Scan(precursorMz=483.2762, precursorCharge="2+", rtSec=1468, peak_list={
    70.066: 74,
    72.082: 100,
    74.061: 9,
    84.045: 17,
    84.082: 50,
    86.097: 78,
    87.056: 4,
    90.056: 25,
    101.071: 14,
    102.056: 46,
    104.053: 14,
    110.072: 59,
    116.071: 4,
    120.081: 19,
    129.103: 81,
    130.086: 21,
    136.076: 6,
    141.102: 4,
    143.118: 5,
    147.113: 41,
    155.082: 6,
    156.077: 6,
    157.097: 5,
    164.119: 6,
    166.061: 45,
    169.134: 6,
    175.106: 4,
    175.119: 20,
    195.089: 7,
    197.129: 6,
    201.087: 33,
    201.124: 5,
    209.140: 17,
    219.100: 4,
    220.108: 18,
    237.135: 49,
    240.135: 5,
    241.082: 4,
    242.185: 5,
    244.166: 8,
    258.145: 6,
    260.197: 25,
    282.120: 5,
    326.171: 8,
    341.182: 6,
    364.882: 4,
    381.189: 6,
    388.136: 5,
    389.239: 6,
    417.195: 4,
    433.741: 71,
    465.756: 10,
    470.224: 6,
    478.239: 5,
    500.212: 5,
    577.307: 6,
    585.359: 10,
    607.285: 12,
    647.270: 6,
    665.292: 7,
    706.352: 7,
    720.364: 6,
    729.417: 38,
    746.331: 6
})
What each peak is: {"147.113": "y1", "260.197": "y2", "389.239": "y3", "585.359": "y5", "729.417": "y7", "433.741": "y8 2+", "237.135": "b2", "381.189": "b4", "478.239": "b5", "577.307": "b6", "706.352": "b7", "129.103": "y1-H2O", "130.086": "y1-NH3", "242.185": "y2-H2O", "209.140": "a2", "169.134": "PV-CO internal", "195.089": "HG internal", "197.129": "PV internal", "282.120": "HGS internal", "326.171": "PVE internal", "341.182": "GSPV internal", "70.066": "imm(P)", "72.082": "imm(V)", "84.045": "imm(E-H2O)", "84.082": "imm(K-NH3)", "86.097": "imm(L/I)", "102.056": "imm(E)", "110.072": "imm(H)"}
Best match: VHGSPVELK [0.99]
PTMs: none; Molecular formula: C43H72N12O13; Theoretical neutral mass: 964.5342 Da; Precursor error: +3.8 ppm; Share of listed intensity explained: 71%; Measured neutral mass: 964.538 Da; Stretches of unproven order: G3-S4

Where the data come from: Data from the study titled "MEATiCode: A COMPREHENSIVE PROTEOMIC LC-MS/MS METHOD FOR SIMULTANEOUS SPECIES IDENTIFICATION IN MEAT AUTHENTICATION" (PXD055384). Oven-cooked meat, solvent rinses, ammonium bicarbonate extraction, SDC in-solution trypsin digestion with DTT/IAA, ZipTip C18 desalting; nano-UHPLC C18 35-min gradient, Q Exactive Plus positive mode Top10 DDA. Conditions of this sample: extract: ammonium bicarbonate protein extract, tryptic digest. Protease: trypsin. Peptide fragmentation: HCD.